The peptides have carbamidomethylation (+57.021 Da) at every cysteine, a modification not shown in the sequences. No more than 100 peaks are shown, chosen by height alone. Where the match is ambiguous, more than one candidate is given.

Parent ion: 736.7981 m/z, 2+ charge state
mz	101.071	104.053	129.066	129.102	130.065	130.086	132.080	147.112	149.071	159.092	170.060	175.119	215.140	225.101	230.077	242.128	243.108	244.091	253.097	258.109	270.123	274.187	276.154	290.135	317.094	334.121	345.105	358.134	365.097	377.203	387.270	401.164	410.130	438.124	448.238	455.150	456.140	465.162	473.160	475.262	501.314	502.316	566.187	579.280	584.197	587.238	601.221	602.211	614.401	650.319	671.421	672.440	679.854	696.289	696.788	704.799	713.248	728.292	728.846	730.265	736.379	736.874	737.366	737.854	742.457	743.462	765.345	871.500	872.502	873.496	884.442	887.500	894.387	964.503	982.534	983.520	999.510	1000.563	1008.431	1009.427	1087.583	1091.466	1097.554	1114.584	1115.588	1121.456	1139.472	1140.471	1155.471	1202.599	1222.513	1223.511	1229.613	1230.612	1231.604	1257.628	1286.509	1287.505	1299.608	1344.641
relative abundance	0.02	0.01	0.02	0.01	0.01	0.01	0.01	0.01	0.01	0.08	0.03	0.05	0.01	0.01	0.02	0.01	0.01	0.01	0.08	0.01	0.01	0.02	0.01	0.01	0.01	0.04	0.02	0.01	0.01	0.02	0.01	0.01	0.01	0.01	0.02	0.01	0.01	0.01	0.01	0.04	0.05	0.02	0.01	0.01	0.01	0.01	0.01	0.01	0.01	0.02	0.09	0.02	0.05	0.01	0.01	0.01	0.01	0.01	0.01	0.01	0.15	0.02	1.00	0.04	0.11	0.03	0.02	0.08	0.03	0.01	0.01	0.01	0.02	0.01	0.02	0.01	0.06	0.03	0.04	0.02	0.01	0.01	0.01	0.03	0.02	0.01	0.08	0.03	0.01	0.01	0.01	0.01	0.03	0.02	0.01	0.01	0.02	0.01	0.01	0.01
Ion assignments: 147.112 y(1) +K, 276.154 y(2) +E, 377.203 y(3) +T, 448.238 y(4) +A, 579.280 y(5) +M, 650.319 y(6) +A, 765.345 y(7) +D, 894.387 y(8) +E, 1008.431 y(9) +N, 1139.472 y(10) +M, 1286.509 y(11) +M[Oxidation], 334.121 b(2) +WM[Oxidation], 465.162 b(3) +M, 129.102 y(1)-H2O, 130.086 y(1)-NH3, 1121.456 y(10)-H2O, 1222.513 y(11)-CH4SO, 270.123 b(2)-CH4SO, 401.164 b(3)-CH4SO, 704.799 p-CH4SO²⁺, 104.053 imm. M, 159.092 imm. W, 1009.427 y(9) iso1, 1140.471 y(10) iso1, 1223.511 y(11)-CH4SO iso1, 1287.505 y(11) iso1
Peptide call: WM[Oxidation]MNEDAMATEK
Confidence: 99%
Modified residues: oxidation on M2
Monoisotopic mass: 1471.5782 Da
Intensity explained: 17%
Bonds covered: 11 of 11
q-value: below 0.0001
Order not shown by the fragments: none
Further peaks fit a co-eluting peptide: GANDDQEAGINIVR, charge 2, m/z 736.36; its peaks: 129.066 b(2), 175.119 y(1), 243.108 b(3), 274.187 y(2), 358.134 b(4), 387.270 y(3), 473.160 b(5), 501.314 y(4), 601.221 b(6), 614.401 y(5), 671.421 y(6), 730.265 b(7), 742.457 y(7), 871.500 y(8), 1114.584 y(10), 1229.613 y(11)

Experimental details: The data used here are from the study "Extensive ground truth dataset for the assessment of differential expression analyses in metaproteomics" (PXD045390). enzyme=trypsin. Instrument and fragmentation method: Orbitrap Exploris 480, HCD.